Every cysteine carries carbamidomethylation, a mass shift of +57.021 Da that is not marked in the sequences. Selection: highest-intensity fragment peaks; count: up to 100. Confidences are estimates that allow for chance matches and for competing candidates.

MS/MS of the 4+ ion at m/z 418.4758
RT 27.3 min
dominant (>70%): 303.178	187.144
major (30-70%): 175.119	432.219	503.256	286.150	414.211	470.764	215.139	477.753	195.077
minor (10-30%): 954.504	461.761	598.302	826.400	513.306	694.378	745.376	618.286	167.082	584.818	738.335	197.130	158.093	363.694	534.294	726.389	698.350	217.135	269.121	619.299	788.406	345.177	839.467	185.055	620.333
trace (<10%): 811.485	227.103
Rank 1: TLKQERPSLDAEQR (confidence 0.99)
Modifications: none
Bonds covered: 7 of 13
Measured neutral mass: 1669.874 Da
Marked peaks: 175.119: y1, 303.178: y2, 432.219: y3, 503.256: y4, 618.286: y5, 215.139: b2, 470.764: b8 2+, 584.818: b10 2+, 620.333: b11 2+, 158.093: y1-NH3, 286.150: y2-NH3, 414.211: y3-H2O, 197.130: b2-H2O, 461.761: b8-H2O 2+, 187.144: a2

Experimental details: organism=Cupriavidus metallidurans CH34. Conditions of this sample: medium: Tris-buffered mineral salt medium with sodium gluconate. Proteins were subjected to digestion with trypsin. Tandem mass spectra were obtained on Orbitrap Exploris 480 by means of HCD fragmentation.